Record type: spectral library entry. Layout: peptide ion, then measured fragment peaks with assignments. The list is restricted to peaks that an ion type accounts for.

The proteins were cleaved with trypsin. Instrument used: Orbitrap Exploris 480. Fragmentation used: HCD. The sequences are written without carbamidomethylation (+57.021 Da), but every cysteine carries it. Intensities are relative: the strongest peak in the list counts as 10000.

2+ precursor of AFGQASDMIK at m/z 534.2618
    (101.071; 543) (imm. Q)
    (120.081; 8105) (imm. F)
    (129.102; 561) (y1-H2O)
    (130.086; 381) (y1-NH3)
    (147.113; 1037) (y1)
    (177.103; 190) (int FG-CO)
    (186.087; 710) (int GQ)
    (191.117; 10000) (a2)
    (205.097; 370) (int FG)
    (219.112; 3284) (b2)
    (257.124; 238) (int GQA)
    (260.196; 484) (y2)
    (274.102; 204) (int ASD)
    (276.133; 458) (b3)
    (333.154; 370) (int FGQ)
    (334.106; 190) (int SDM)
    (391.235; 587) (y3)
    (404.191; 243) (b4)
    (405.139; 329) (int ASDM)
    (490.229; 196) (y9-NH3²⁺)
    (498.742; 176) (y9²⁺)
    (506.261; 384) (y4)
    (593.295; 1298) (y5)
    (664.332; 3296) (y6)
    (775.367; 552) (y7-NH3)
    (792.389; 717) (y7)
    (849.411; 9058) (y8)
    (996.482; 246) (y9)
Confidence: 99%

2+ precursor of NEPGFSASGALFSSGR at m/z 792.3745
    (102.055; 702) (imm. E)
    (120.081; 1362) (imm. F)
    (155.082; 1868) (int PG)
    (175.119; 1153) (y1)
    (216.098; 2318) (a2)
    (226.083; 1083) (b2-H2O)
    (244.093; 2653) (b2)
    (302.149; 1681) (y3-NH3)
    (389.183; 1170) (y4-NH3)
    (406.206; 1399) (y4)
    (460.216; 877) (int PGFSA)
    (547.247; 726) (int PGFSAS)
    (553.277; 1274) (y5)
    (661.826; 982) (y14-H2O²⁺)
    (666.354; 1115) (y6)
    (670.833; 10000) (y14²⁺)
    (737.388; 783) (y7)
    (783.368; 906) (parent-H2O²⁺)
    (794.415; 2741) (y8)
    (881.447; 5246) (y9)
    (952.486; 2905) (y10)
    (1039.514; 5657) (y11)
    (1186.592; 1119) (y12)
    (1243.606; 2054) (y13)
    (1340.662; 4596) (y14)
Confidence: 99%

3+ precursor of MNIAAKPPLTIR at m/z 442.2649
    (104.053; 6064) (imm. M)
    (175.119; 1746) (y1)
    (229.065; 816) (b2-NH3)
    (246.090; 4136) (b2)
    (271.176; 522) (y2-NH3)
    (299.171; 612) (int NIA)
    (348.723; 2964) (y6²⁺)
    (389.250; 612) (y3)
    (412.770; 544) (y7²⁺)
    (483.807; 1260) (y9²⁺)
    (540.349; 918) (y10²⁺)
    (597.371; 787) (y11²⁺)
    (599.386; 2100) (y5)
    (696.439; 10000) (y6)
    (824.531; 801) (y7)
    (895.573; 599) (y8)
    (966.609; 723) (y9)
Confidence: 99%